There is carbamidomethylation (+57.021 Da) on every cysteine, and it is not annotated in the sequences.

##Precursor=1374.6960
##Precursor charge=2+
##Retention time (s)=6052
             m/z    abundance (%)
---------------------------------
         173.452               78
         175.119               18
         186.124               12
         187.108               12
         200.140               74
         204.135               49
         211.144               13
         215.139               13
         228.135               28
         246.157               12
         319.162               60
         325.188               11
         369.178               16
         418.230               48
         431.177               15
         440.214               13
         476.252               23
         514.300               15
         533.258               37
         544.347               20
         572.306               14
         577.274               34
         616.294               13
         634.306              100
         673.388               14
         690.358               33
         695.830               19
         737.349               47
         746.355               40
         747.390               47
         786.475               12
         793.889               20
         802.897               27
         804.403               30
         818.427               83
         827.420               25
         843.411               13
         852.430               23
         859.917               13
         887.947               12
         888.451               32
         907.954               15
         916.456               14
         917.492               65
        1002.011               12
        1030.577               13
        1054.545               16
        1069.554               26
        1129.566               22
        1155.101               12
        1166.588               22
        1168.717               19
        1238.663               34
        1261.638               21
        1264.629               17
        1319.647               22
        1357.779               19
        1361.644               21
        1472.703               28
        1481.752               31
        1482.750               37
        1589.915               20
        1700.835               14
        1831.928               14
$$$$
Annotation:
y2 +GK	204.135
y3 +D	319.162
y4 +V	418.230
y5 +D	533.258
y6 +T	634.306
y7 +I	747.390
y8 +A	818.427
y10 +IV	1030.577
y22(2+)	1155.101
b2 +NI	228.135
b3 +P	325.188
b4 +N(deam)	440.214
b8	804.403
b9 +I	917.492
b10 +H	1054.545
b16(2+)	859.917
b17(2+) +I	916.456
y2-H2O	186.124
y2-NH3	187.108
y6-H2O	616.294
b17-NH3(2+)	907.954
b24-NH3(2+)	1264.629
a2	200.140
int(IP)	211.144
int(TI)	215.139
int(PN(deam)GV)	369.178
int(TDVD)	431.177
int(PN(deam)GVAH)	577.274
Rank 1: NIPN(deam)GVAHIHSTFNNTIVAITDVDGK
Est. probability: 0.98
PTMs: deamidation on N4
Mass error: -3.8 ppm
Matched intensity: 50%
Cleavages seen: 15 of 25
Protein: Small ribosomal subunit protein uS11 (rpsK, Q8RE42)
Location: 15-40
Taxon: Fusobacterium nucleatum
Order taken from the database: N1-I2, G5-H8, S11-T16, G25-K26

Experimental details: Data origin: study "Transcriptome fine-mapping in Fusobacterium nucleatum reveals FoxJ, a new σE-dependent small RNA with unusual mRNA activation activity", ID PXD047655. Biological source: Fusobacterium nucleatum subsp. nucleatum ATCC 23726. The sample: strain: ATCC 23726; material: cells; genome: NZ_CP028109.1. enzyme=trypsin. Instrument: Orbitrap Fusion (fragmentation by HCD).